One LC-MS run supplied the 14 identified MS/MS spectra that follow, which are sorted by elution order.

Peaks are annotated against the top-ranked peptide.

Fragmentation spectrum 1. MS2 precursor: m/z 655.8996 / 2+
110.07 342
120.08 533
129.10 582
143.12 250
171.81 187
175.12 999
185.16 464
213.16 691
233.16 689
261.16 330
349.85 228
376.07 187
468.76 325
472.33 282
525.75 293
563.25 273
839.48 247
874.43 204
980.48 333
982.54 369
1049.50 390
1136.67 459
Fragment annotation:
  175.12 y(1)
  472.33 y(4)
  213.16 b(2)
  839.48 b(8)
  1136.67 b(11)
  982.54 y(9)-NH3
  185.16 a(2)
Proposed peptide: VLVANRGEIAIR (0.90)

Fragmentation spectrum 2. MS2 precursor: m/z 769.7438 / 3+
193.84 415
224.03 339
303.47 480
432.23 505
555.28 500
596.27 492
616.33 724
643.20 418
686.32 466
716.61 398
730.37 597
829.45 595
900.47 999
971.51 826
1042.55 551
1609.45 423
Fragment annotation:
  616.33 y(6)
  730.37 y(7)
  829.45 y(8)
  900.47 y(9)
  971.51 y(10)
  1042.55 y(11)
  432.23 b(8)++
Proposed peptide: ALKDHQVAVVGM[+15.9949]AAAVNPDTGVK (0.90)

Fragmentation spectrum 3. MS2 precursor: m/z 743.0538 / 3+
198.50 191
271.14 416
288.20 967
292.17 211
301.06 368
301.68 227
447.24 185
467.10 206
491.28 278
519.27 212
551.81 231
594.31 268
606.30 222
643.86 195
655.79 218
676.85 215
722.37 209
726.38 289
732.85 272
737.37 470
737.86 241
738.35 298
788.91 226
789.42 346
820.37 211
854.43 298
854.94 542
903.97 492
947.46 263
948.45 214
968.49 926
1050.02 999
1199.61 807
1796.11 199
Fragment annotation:
  491.28 y(4)
  606.30 y(5)
  594.31 y(10)++
  788.91 y(13)++
  854.43 y(14)++
  903.97 y(15)++
  968.49 y(16)++
  1050.02 y(17)++
  292.17 b(2)
  737.37 precursor-NH3+++
  854.94 y(14)++ isotope
Proposed peptide: KYEVMYIIRPNVDDESKK (0.90)

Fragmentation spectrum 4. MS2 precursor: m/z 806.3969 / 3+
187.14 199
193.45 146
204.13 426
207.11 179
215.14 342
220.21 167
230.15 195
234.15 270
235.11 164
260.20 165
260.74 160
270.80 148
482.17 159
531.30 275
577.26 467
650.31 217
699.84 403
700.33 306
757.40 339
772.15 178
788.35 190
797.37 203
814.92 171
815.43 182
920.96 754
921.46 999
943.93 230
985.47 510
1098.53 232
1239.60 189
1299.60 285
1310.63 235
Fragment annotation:
  204.13 y(2)
  531.30 y(5)
  757.40 y(14)++
  814.92 y(15)++
  920.96 y(17)++
  985.47 y(18)++
  577.26 b(5)
  943.93 b(17)++
  1098.53 b(20)-H2O++
  921.46 y(17)++ isotope
Proposed peptide: MSTKEPDDTPVRLTDEAPMVGK (0.90)

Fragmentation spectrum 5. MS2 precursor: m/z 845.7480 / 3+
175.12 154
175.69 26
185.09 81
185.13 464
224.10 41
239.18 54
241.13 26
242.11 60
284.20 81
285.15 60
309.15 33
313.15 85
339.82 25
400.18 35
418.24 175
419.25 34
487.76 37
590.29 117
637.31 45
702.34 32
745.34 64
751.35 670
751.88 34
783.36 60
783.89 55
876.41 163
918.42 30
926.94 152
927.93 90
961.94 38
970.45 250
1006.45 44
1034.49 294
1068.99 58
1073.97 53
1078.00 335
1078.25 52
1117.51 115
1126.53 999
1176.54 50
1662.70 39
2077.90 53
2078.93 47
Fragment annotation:
  175.12 y(1)
  418.24 y(3)
  590.29 y(5)
  487.76 y(8)++
  876.41 y(15)++
  926.94 y(16)++
  970.45 y(17)++
  1034.49 y(19)++
  1078.00 y(20)++
  1126.53 y(21)++
  751.35 y(21)+++
  185.13 b(2)
  284.20 b(3)
  918.42 y(16)-NH3++
  961.94 y(17)-NH3++
  1068.99 y(20)-H2O++
  1117.51 y(21)-H2O++
  185.09 internal-PS
  224.10 internal-PSG-H2O
  242.11 internal-PSG
  313.15 internal-PSGA
  400.18 internal-PSGAS
Proposed peptide: ALVPSGASTGEYEAVELRDGDKDR (0.90)

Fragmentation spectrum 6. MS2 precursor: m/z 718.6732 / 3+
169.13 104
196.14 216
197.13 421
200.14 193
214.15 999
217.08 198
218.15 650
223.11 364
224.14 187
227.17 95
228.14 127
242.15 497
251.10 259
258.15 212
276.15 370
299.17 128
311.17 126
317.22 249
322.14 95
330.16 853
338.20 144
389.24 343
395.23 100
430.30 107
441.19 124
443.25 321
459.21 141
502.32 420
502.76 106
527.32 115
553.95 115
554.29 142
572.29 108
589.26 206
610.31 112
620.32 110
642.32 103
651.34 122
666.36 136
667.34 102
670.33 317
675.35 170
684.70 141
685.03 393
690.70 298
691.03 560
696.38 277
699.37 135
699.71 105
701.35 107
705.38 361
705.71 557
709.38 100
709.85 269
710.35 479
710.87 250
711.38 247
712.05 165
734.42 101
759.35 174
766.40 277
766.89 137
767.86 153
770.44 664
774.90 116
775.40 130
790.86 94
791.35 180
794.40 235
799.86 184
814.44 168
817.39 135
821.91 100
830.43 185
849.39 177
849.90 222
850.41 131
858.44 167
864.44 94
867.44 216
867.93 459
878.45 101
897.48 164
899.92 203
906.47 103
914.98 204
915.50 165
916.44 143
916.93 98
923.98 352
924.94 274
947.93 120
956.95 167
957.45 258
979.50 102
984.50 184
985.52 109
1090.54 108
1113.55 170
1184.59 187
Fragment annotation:
  441.19 y(3)
  799.86 y(13)++
  849.39 y(14)++
  899.92 y(15)++
  956.95 y(16)++
  242.15 b(3)
  767.86 y(13)-CH4SO++
  790.86 y(13)-H2O++
  791.35 y(13)-NH3++
  924.94 y(16)-CH4SO++
  947.93 y(16)-H2O++
  224.14 b(3)-H2O
  666.36 b(7)-H2O
  667.34 b(7)-NH3
  214.15 a(3)
  849.90 y(14)++ isotope
  957.45 y(16)++ isotope
Proposed peptide: AGINTVQELANKTEEDM[+15.9949]M[+15.9949]K (0.90)

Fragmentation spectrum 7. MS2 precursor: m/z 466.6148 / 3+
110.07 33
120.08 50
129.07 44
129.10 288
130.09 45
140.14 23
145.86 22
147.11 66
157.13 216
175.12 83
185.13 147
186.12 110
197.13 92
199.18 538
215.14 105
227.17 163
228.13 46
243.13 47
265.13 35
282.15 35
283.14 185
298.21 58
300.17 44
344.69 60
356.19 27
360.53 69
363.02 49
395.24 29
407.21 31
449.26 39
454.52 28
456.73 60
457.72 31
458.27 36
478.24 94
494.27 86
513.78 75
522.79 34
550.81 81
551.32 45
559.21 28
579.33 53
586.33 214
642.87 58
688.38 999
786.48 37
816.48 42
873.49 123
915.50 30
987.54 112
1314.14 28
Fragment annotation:
  175.12 y(1)
  407.21 y(3)
  478.24 y(4)
  688.38 y(6)
  344.69 y(6)++
  816.48 y(7)
  873.49 y(8)
  987.54 y(9)
  494.27 y(9)++
  550.81 y(10)++
  586.33 y(11)++
  642.87 y(12)++
  227.17 b(2)
  298.21 b(3)
  199.18 a(2)
  157.13 internal-LA-CO
  185.13 internal-LA
  186.12 internal-GK
  228.13 internal-LN
  300.17 internal-NGK
  356.19 internal-ALNG
Proposed peptide: LLALNGKPIATMR (0.99)

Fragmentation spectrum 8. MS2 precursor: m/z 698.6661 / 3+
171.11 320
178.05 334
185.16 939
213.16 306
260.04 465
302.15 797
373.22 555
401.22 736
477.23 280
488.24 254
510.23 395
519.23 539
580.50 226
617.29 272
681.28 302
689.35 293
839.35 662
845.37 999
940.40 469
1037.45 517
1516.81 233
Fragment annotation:
  477.23 y(5)
  681.28 y(7)
  839.35 y(9)
  940.40 y(10)
  1037.45 y(11)
  519.23 y(11)++
  213.16 b(2)
  617.29 y(7)-CH4SO
  510.23 y(11)-H2O++
  185.16 a(2)
  302.15 internal-PGF
  401.22 internal-PGFV
  488.24 internal-PGFVS
Proposed peptide: VIPGFVSQGGDPTGTGM[+15.9949]GGSEK (0.90)

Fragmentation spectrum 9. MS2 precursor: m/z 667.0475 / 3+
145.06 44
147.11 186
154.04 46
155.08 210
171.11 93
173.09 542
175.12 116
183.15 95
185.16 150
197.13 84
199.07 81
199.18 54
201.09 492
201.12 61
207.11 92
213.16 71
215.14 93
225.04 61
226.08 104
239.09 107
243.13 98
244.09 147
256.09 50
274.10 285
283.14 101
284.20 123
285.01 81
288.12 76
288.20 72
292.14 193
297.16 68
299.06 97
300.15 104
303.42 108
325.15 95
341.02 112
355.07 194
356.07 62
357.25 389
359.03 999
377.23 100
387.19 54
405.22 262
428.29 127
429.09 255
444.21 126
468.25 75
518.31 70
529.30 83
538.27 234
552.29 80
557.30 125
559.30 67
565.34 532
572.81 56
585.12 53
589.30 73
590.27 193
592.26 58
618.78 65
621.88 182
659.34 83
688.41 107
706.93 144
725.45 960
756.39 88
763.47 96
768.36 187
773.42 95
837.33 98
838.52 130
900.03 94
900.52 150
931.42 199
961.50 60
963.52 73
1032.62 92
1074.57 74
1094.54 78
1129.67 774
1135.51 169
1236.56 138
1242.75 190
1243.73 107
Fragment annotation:
  147.11 y(1)
  357.25 y(3)
  428.29 y(4)
  725.45 y(7)
  838.52 y(8)
  1032.62 y(10)
  1129.67 y(11)
  565.34 y(11)++
  1242.75 y(12)
  621.88 y(12)++
  706.93 y(14)++
  763.47 y(15)++
  900.03 y(18)++
  201.09 b(2)
  288.12 b(3)
  173.09 a(2)
  256.09 internal-ESG-H2O
  274.10 internal-ESG
  284.20 internal-LGI
  292.14 internal-PGH
  300.15 internal-GEL
  387.19 internal-SGEL
  405.22 internal-LPGH
  900.52 y(18)++ isotope
Proposed peptide: AESGELGILPGHIPTVAPLK (0.99)
Likely interfering peptide: ENVFYLTGFYTEPHER (3+), giving y(1) 175.12, b(2) 244.09, y(4) 538.27, y(6) 768.36, y(7) 931.42, y(9) 1135.51, y(10) 1236.56

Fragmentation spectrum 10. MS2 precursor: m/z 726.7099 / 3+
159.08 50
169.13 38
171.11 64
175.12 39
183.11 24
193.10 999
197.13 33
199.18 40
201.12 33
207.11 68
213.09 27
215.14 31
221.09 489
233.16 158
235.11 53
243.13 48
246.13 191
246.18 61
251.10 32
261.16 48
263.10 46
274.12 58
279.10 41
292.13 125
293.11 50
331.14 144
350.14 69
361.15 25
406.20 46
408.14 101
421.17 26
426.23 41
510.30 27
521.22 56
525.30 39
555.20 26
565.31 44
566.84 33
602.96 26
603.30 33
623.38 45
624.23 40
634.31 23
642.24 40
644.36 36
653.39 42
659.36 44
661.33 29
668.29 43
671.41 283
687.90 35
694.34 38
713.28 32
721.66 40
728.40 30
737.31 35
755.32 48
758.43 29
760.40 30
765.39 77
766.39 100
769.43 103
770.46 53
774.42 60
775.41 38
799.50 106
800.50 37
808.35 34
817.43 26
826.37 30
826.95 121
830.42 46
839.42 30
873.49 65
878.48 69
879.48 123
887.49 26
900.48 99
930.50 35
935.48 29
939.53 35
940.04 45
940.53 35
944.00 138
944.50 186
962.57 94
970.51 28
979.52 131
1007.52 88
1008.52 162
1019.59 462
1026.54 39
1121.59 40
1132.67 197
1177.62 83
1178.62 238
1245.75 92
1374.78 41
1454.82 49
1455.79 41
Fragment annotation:
  246.18 y(2)
  671.41 y(6)
  799.50 y(7)
  962.57 y(8)
  1019.59 y(9)
  510.30 y(9)++
  1132.67 y(10)
  566.84 y(10)++
  1245.75 y(11)
  623.38 y(11)++
  1374.78 y(12)
  687.90 y(12)++
  769.43 y(13)++
  826.95 y(14)++
  900.48 y(15)++
  944.00 y(16)++
  979.52 y(17)++
  221.09 b(2)
  292.13 b(3)
  653.39 y(6)-H2O
  935.48 y(16)-NH3++
  970.51 y(17)-H2O++
  274.12 b(3)-H2O
  361.15 b(4)-H2O
  193.10 a(2)
  159.08 internal-AS
  171.11 internal-IG
  207.11 internal-YA-CO
  215.14 internal-EL-CO
  235.11 internal-YA
  243.13 internal-EL
  251.10 internal-DY-CO
  263.10 internal-FD
  279.10 internal-DY
  350.14 internal-SFD
  406.20 internal-YEL
  408.14 internal-DYE
  421.17 internal-ASFD
  426.23 internal-PSQL
  521.22 internal-DYEL
  525.30 internal-PSQLV
  944.50 y(16)++ isotope
Proposed peptide: GYASFDYELIGYKPSQLVK (0.99)

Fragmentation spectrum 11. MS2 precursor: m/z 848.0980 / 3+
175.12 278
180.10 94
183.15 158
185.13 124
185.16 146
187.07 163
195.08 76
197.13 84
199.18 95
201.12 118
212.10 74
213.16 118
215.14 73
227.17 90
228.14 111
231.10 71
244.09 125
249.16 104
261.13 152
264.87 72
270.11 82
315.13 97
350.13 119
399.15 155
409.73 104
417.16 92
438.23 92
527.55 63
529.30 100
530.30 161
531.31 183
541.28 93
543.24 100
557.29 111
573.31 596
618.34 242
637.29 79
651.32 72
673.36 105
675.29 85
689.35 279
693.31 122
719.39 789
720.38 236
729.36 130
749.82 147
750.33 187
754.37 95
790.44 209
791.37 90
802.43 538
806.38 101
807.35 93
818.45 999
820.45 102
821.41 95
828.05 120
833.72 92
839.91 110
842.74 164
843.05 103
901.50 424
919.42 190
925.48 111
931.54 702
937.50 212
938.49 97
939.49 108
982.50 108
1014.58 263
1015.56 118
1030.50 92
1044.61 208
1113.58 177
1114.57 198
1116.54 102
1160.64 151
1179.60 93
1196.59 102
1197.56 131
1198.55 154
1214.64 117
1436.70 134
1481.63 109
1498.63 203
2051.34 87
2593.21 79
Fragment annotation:
  175.12 y(1)
  531.31 y(4)
  618.34 y(5)
  719.39 y(6)
  818.45 y(7)
  409.73 y(7)++
  931.54 y(8)
  1044.61 y(9)
  673.36 y(11)++
  925.48 y(15)++
  231.10 b(2)
  417.16 b(4)
  693.31 b(6)
  821.41 b(7)
  1197.56 b(10)
  1498.63 b(12)
  749.82 b(12)++
  806.38 b(13)++
  270.11 b(3)-H2O
  399.15 b(4)-H2O
  675.29 b(6)-H2O
  919.42 b(8)-NH3
  1481.63 b(12)-NH3
  350.13 internal-GEY
  750.33 b(12)++ isotope
  1198.55 b(10) isotope
Proposed peptide: ETGEYLKDFNWDIIVTSPMKR (0.90)

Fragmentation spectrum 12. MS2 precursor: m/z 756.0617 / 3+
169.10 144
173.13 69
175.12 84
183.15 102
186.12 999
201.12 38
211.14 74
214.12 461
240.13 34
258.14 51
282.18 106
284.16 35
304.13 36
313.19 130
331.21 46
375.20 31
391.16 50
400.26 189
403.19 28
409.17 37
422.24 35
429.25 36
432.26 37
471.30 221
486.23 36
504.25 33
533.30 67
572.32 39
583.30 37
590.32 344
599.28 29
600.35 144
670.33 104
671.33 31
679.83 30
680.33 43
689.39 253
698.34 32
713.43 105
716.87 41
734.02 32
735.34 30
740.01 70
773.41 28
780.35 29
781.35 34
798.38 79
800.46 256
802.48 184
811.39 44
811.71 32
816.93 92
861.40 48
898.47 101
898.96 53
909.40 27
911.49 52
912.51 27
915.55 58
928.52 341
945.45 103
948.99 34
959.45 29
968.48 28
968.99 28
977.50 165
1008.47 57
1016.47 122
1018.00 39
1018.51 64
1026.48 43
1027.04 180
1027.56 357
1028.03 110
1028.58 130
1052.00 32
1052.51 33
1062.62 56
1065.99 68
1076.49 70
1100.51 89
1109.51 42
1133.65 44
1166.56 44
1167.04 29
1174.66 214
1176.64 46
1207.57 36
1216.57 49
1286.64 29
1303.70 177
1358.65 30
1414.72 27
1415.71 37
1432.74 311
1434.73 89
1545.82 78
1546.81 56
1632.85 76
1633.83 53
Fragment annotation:
  400.26 y(3)
  471.30 y(4)
  600.35 y(5)
  713.43 y(6)
  800.46 y(7)
  928.52 y(8)
  1174.66 y(10)
  1303.70 y(11)
  1432.74 y(12)
  716.87 y(12)++
  1545.82 y(13)
  773.41 y(13)++
  1632.85 y(14)
  816.93 y(14)++
  898.47 y(15)++
  948.99 y(16)++
  977.50 y(17)++
  1027.04 y(18)++
  214.12 b(2)
  313.19 b(3)
  911.49 y(8)-NH3
  1414.72 y(12)-H2O
  1415.71 y(12)-NH3
  968.99 y(17)-NH3++
  1018.51 y(18)-NH3++
  186.12 a(2)
  169.10 internal-AP
  173.13 internal-SI-CO
  201.12 internal-SI
  240.13 internal-VGT-H2O
  258.14 internal-VGT
  375.20 internal-FVQ
  409.17 internal-GTYS
  504.25 internal-EFVQ
Proposed peptide: NVVGTYSIEEFVQSLEAPRK (0.99)

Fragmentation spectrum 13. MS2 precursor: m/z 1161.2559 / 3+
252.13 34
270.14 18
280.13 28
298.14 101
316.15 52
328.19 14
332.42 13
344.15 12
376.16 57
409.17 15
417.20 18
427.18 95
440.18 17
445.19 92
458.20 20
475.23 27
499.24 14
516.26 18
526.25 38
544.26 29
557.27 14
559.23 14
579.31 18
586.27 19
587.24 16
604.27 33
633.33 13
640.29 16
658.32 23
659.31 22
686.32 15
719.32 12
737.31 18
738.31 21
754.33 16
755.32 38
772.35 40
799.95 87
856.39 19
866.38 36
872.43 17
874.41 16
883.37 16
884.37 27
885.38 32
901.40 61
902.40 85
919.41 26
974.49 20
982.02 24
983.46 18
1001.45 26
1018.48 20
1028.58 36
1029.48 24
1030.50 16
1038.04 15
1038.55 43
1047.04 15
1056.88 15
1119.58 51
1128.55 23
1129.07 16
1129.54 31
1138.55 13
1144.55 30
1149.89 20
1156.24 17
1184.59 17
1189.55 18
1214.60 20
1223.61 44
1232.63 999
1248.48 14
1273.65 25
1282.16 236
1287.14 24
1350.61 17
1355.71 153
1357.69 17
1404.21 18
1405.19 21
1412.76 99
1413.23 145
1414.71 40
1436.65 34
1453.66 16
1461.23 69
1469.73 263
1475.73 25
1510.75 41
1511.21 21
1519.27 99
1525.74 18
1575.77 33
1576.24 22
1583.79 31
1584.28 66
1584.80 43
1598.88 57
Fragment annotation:
  1028.58 y(9)
  579.31 y(10)++
  1598.88 y(14)
  799.95 y(14)++
  1038.04 y(18)++
  1119.58 y(19)++
  1232.63 y(21)++
  1282.16 y(22)++
  1355.71 y(23)++
  1469.73 y(25)++
  1519.27 y(26)++
  1583.79 y(27)++
  316.15 b(3)
  445.19 b(4)
  544.26 b(5)
  772.35 b(7)
  919.41 b(8)
  1018.48 b(9)
  1223.61 y(21)-H2O++
  1273.65 y(22)-NH3++
  1404.21 y(24)-NH3++
  1461.23 y(25)-NH3++
  1510.75 y(26)-NH3++
  298.14 b(3)-H2O
  427.18 b(4)-H2O
  526.25 b(5)-H2O
  640.29 b(6)-H2O
  754.33 b(7)-H2O
  755.32 b(7)-NH3
  901.40 b(8)-H2O
  902.40 b(8)-NH3
  1001.45 b(9)-NH3
  1475.73 b(26)-H2O++
  417.20 a(4)
  516.26 a(5)
  376.16 internal-NNF
  475.23 internal-VNNF
  1584.28 y(27)++ isotope
Proposed peptide: ESVEVNNFVPEYLTFDAEKLEGSLTRLPER (0.90)

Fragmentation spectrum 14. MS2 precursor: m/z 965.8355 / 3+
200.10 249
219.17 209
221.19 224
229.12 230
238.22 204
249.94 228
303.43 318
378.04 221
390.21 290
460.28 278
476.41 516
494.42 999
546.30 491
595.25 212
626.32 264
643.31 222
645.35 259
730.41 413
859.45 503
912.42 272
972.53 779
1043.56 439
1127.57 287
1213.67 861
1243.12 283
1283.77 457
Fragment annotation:
  460.28 y(4)
  730.41 y(7)
  859.45 y(8)
  972.53 y(9)
  1043.56 y(10)
  1213.67 y(12)
  200.10 b(2)
  912.42 b(9)
  595.25 b(6)-H2O
  229.12 internal-EV
Proposed peptide: AQNDSPDALLLATGSEVGLAIEAQAELAK (0.90)

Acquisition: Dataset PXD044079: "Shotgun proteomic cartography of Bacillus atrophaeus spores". The sample was sourced from Bacillus atrophaeus ATCC 9372. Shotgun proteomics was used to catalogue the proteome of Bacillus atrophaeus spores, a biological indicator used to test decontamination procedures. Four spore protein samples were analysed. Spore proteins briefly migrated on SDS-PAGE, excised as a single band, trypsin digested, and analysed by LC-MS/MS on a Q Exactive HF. The sample: strain: ATCC 9372; material: spores; extract: SDS-PAGE single band, trypsin digest. Enzyme: trypsin. The experiment used Q Exactive HF as its mass spectrometer.